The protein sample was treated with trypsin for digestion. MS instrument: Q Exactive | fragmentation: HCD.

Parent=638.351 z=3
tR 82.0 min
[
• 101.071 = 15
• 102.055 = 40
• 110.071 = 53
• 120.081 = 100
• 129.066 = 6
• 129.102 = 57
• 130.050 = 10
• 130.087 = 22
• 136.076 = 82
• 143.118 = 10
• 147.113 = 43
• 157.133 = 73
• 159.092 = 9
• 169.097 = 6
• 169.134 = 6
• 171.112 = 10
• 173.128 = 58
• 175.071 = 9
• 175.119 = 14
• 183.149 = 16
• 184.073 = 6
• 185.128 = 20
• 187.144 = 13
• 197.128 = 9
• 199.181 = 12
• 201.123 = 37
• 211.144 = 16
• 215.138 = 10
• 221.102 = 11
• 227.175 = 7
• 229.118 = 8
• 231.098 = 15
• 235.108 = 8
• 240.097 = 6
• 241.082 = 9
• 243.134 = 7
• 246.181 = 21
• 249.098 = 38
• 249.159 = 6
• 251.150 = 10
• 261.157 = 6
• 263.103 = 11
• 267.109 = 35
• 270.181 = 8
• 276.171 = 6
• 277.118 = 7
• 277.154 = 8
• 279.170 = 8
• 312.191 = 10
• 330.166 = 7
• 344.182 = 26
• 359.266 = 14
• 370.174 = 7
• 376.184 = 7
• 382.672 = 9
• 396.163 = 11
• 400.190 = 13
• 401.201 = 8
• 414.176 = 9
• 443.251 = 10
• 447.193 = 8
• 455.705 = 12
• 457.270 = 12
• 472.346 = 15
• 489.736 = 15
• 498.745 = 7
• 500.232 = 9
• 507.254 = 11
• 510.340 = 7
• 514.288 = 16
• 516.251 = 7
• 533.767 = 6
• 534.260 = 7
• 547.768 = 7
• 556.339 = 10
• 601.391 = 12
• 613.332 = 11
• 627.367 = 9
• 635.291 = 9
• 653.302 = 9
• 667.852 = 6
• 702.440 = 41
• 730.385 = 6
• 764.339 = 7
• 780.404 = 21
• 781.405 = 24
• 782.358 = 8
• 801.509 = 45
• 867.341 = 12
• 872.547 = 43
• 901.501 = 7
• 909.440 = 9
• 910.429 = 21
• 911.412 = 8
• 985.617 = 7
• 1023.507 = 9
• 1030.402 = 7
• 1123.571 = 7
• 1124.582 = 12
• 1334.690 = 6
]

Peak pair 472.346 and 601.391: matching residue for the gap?
The spacing of 129.045 matches glutamate (E), whose residue mass is 129.043.

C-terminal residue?
K, lysine.

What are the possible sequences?
1. EHFKEEQLAVTELIVK	0.99

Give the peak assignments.
ion	m/z
immonium Q	101.071
a1	102.055
immonium H	110.071
immonium F	120.081
y1-H2O	129.102
y1-NH3	130.087
y1	147.113
y2	246.181
b2-H2O	249.098
b2	267.109
int. VTE	330.166
int. TEL	344.182
y3	359.266
b3-H2O	396.163
int. AVTE	401.201
b3	414.176
int. VTEL	443.251
b7-H2O++	455.705
y4	472.346
int. EEQL	500.232
int. FKEE	534.260
b9-H2O++	547.768
y5	601.391
b5-H2O	653.302
y6	702.440
y7	801.509
y8	872.547

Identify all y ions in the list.
y1, y2, y3, y4, y5, y6, y7 and y8.